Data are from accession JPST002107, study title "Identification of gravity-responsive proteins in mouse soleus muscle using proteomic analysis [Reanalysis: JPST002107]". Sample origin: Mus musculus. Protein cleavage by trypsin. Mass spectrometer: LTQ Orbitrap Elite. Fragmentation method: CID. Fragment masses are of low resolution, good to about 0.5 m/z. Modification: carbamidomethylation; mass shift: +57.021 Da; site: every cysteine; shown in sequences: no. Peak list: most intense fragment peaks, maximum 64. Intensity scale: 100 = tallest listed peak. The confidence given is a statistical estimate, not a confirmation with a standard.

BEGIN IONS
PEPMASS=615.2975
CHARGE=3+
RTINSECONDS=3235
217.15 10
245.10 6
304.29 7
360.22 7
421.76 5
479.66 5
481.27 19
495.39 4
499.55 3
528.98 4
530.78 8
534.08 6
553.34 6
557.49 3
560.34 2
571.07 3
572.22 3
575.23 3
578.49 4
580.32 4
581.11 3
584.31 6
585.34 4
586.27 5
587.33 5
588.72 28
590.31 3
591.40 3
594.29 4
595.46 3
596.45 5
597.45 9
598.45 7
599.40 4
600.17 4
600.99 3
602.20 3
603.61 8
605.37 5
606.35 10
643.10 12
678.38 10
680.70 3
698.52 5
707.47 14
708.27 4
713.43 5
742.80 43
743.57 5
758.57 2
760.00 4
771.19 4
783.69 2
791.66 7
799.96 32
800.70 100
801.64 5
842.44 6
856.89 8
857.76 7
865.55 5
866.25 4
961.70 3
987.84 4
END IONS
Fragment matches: y14++ (800.70), y13++ (742.80), y12++ (707.47), y11++ (643.10), a2 (217.15), y15++ (856.89), y2 (304.29), b3 (360.22), b2 (245.10), y7 (842.44), b13++ (713.43), y9++ (528.98), b5 (560.34)
What it could be: {"MLDAEDIVN[+0.9840]TPKPDER": "secure, 98%"}
Share of listed intensity explained: 43%; Taxon: Mus musculus; Precursor neutral mass: 1842.871 Da